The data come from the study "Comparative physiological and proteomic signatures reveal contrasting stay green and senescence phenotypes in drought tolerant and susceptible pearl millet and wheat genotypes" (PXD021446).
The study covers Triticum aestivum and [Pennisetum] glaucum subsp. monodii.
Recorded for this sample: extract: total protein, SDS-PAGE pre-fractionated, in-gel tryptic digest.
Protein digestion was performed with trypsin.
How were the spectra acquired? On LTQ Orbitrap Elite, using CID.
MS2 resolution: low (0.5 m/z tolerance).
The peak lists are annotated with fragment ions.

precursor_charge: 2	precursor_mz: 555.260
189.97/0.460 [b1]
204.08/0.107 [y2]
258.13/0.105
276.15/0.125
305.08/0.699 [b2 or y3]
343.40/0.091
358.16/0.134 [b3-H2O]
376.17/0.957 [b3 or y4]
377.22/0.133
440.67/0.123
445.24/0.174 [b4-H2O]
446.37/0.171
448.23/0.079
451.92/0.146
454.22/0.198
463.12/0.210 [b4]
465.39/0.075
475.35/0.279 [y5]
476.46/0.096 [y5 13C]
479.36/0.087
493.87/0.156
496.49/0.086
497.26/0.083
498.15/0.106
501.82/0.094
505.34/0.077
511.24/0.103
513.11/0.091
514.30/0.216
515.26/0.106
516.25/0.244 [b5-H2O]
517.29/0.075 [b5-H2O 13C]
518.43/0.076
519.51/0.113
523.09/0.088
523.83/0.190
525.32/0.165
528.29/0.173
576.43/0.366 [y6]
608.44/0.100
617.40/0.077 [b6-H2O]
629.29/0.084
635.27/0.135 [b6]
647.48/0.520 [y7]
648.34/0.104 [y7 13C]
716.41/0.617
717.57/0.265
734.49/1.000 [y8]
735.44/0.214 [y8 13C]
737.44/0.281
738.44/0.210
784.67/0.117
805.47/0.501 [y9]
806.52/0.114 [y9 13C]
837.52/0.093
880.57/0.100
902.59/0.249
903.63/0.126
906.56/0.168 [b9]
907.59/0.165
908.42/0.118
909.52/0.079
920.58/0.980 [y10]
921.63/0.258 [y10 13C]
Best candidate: (ac)-M(ox)DASATVATGK
ID confidence: firm, 99%
PTMs: acetylation on the N-terminus and oxidation on M1 | Share of listed intensity explained: 57% | Backbone bonds with an ion: 7 of 10 | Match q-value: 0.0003 | Observed mass: 1108.505 Da